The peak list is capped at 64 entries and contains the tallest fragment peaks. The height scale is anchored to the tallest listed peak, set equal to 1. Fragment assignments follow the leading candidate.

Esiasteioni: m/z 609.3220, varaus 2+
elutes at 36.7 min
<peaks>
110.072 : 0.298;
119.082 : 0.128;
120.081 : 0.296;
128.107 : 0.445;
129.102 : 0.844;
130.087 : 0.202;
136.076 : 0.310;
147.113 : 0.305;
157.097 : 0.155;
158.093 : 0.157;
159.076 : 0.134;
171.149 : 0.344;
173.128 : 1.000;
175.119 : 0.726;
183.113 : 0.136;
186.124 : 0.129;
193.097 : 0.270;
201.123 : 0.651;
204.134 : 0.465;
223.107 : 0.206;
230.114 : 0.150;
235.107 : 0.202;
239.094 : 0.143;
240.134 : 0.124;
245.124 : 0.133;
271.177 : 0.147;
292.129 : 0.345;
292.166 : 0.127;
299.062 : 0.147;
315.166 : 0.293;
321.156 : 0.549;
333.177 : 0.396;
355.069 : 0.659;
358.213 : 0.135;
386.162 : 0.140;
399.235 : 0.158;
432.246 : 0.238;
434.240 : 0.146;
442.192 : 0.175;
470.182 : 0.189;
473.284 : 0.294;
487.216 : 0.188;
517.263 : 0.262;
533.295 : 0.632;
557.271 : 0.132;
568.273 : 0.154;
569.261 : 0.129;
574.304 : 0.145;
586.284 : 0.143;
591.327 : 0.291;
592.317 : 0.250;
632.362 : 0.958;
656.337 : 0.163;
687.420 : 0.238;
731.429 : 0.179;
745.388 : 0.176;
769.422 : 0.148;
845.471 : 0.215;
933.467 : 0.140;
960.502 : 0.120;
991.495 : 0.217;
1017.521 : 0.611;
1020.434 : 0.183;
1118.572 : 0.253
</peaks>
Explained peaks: y1 +K 147.113, y2 +G 204.134, y3 +E 333.177, y4 +V 432.246, y5 +T 533.295, y6 +V 632.362, y7 +V 731.429, y8 +N 845.471, y9 +D 960.502, y10 +G 1017.521, y11 +T 1118.572, b2 +VT 201.123, b5 +GDN 487.216, b6 +V 586.284, y1-H2O 129.102, y1-NH3 130.087, y2-H2O 186.124, y3-H2O 315.166, b2-H2O 183.113, b3-H2O 240.134, b6-H2O 568.273, b6-NH3 569.261, a2 173.128, internal TG 159.076
Ranking:
1) VTGDNVVTVEGK (prob. 99%)
Modified residues: none | Calculated monoisotopic mass: 1216.6299 Da | Precursor error: -0.4 ppm | Source protein: Uncharacterized protein (GEV33_004756, A0A8J6HFV5) | Protein's organism: Tenebrio molitor | Precursor neutral mass: 1216.629 Da

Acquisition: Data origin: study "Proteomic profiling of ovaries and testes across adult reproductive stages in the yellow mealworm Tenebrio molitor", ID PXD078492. The sample was prepared from Tenebrio molitor. Cleavage enzyme: trypsin. Tandem mass spectra were obtained on Q Exactive HF by means of HCD fragmentation.